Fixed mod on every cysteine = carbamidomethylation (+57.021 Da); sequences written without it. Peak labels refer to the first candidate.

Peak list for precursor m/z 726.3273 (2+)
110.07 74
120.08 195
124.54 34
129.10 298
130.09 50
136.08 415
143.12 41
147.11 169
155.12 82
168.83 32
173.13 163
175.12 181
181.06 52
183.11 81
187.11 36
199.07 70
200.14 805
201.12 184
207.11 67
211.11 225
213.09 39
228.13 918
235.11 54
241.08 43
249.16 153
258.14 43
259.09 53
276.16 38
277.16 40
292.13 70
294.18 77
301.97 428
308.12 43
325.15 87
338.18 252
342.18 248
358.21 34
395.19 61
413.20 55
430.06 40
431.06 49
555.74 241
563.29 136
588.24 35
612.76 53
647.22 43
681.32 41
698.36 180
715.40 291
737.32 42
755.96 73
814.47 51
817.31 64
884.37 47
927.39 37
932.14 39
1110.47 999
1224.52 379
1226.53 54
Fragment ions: 147.11 -> y1 +K; 294.18 -> y2 +F; 884.37 -> y6; 1110.47 -> y8 +PE; 555.74 -> y8^2+; 1224.52 -> y9 +N; 612.76 -> y9^2+; 228.13 -> b2 +NL; 342.18 -> b3 +N; 129.10 -> y1-18; 130.09 -> y1-17; 277.16 -> y2-17; 211.11 -> b2-17; 325.15 -> b3-17; 200.14 -> a2; 241.08 -> internal EE-18; 259.09 -> internal EE; 120.08 -> immonium F
Sequence: NLNPEW(+31.99)NEEFK
Match probability: 75%
Observed mass: 1450.640 Da

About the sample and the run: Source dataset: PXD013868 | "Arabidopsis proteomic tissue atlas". The sample analysed here came from Arabidopsis thaliana. Recorded for this sample: strain: Columbia-0; genotype: wild type. Peptides were produced with trypsin as the protease. The peptide ions were fragmented by HCD; the mass spectrometer was Q Exactive HF.